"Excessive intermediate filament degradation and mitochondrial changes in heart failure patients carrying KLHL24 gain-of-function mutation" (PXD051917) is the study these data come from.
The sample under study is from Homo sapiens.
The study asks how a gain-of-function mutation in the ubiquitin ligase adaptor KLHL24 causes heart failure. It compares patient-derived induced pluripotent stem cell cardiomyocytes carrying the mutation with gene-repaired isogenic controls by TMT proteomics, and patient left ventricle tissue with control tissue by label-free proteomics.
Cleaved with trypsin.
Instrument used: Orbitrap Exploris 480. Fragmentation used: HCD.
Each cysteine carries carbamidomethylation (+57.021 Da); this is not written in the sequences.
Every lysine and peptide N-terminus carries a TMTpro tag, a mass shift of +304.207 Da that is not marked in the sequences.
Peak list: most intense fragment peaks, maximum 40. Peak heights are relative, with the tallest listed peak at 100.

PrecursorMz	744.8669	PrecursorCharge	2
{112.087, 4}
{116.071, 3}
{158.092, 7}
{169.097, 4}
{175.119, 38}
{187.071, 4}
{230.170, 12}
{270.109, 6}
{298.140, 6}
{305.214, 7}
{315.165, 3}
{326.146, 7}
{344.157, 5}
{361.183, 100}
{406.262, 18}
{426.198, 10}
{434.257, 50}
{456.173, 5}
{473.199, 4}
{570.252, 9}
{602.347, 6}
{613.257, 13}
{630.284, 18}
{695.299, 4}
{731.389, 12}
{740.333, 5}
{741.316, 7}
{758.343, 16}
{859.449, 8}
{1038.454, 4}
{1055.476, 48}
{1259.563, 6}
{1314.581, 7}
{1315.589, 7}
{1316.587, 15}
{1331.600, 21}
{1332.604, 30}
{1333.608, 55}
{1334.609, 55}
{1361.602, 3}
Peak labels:
- y1 +R, 175.119
- y3 +GE, 361.183
- y6 +PGD, 630.284
- y7 +Q, 758.343
- y10 +PAE, 1055.476
- b1 +E, 434.257
- b3 +PA, 602.347
- b4 +E, 731.389
- b5 +Q, 859.449
- y1-17, 158.092
- y3-17, 344.157
- y6-17, 613.257
- y7-18, 740.333
- y7-17, 741.316
- y10-17, 1038.454
- a1, 406.262
- int PA, 169.097
- int GE, 187.071
- int PGD, 270.109
- int PAE, 298.140
- int PAEQ, 426.198
- int PGDGE, 456.173
- imm. R-17, 112.087
- whole tag, 305.214
Match: EPAEQPGDGER (secure, 99%)
Modifications: only the fixed ones
Calculated mass: 1487.7177 Da
Cleavages seen: 6 of 10
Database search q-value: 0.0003
Measured neutral mass: 1487.719 Da
Order not fixed by the main ion series: P2-A3, P6-D8, G9-E10